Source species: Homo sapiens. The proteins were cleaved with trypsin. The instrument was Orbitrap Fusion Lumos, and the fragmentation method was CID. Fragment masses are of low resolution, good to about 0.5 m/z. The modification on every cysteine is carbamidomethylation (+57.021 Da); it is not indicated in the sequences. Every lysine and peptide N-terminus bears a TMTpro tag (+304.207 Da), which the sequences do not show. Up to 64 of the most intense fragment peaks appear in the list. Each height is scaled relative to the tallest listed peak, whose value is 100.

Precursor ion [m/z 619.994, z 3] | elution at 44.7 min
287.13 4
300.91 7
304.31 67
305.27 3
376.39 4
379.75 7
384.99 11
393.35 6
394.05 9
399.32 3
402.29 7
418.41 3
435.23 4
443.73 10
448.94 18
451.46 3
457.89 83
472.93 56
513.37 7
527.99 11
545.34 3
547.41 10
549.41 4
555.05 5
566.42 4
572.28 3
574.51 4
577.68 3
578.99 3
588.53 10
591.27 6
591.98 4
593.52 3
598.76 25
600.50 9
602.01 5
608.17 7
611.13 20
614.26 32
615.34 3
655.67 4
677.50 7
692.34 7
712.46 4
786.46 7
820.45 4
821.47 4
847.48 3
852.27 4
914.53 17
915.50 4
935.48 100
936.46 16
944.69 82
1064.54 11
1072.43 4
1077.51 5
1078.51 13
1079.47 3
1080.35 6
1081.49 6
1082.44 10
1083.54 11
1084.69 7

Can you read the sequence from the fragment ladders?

The precursor at m/z 619.994 with charge 3+ has a neutral mass of 1856.960 Da.

y-ion series, C-terminus onward, starting at 19.018 (water plus a proton):
y? 435.23: +416.21 = a stretch of undetermined residues
y? 549.41: +114.18 = N
y? 677.50: +128.09 = Q
y? 847.48: +169.98 = a gap that could be A + V, or G + L/I
y? 944.69: +97.21 = P
The last y ion falls 913.28 short of MH+, which corresponds to a stretch of undetermined residues

b-ion ladder, read starting at the N-terminus, from a single proton (1.007):
b1 376.39: +375.38 = A with the terminal +304.21
b2 513.37: +136.98 = H
b3 600.50: +87.13 = S
b4 786.46: +185.96 = W
b5 914.53: +128.07 = Q

Result: AHSWQP[169.98 Da]QN[416.21 Da], incomplete where a mass is shown.

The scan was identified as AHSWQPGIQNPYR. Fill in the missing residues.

169.98 Da is GI, whose residues add up to 170.106.
416.21 Da is PYR, whose residues add up to 416.217.
Peptide mass: 1856.961 Da (calculated).

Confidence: 0.99
Explained peaks:
| m/z | ion |
|---|---|
| 435.23 | y3 |
| 549.41 | y4 |
| 677.50 | y5 |
| 847.48 | y7 |
| 944.69 | y8 |
| 472.93 | y8++ |
| 376.39 | b1 |
| 513.37 | b2 |
| 600.50 | b3 |
| 786.46 | b4 |
| 394.05 | b4++ |
| 914.53 | b5 |
| 457.89 | b5++ |
| 655.67 | b9++ |
| 712.46 | b10++ |
| 384.99 | b4-H2O++ |
| 614.26 | precursor-H2O+++ |
| 915.50 | b5 iso1 |